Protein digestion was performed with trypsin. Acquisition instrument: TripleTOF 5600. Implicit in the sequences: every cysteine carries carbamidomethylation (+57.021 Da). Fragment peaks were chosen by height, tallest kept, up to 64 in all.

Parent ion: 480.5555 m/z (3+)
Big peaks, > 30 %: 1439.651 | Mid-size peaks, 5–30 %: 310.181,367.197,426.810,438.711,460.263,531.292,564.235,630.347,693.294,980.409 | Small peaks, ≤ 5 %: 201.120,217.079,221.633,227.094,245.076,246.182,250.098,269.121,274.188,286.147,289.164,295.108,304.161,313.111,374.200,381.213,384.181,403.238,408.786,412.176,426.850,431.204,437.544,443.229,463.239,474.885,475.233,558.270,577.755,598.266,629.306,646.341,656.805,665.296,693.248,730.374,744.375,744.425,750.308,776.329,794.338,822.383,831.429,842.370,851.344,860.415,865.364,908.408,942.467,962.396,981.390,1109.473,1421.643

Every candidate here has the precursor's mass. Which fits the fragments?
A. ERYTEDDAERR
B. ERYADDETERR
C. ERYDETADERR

The answer is C.

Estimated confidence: secure, 99%
Peaks accounted for:
y3 460.263
y7^2+ 438.711
y9^2+ 577.755
b2 286.147
b4 564.235
b5 693.294
b6 794.338
b7 865.364
b8 980.409
y3-NH3 443.229
y3-H2O^2+ 221.633
y4-NH3 558.270
y5-NH3 629.306
b2-NH3 269.121
b3-H2O 431.204
b6-H2O 776.329
b8-H2O 962.396
precursor-NH3^3+ 474.885
precursor 1439.651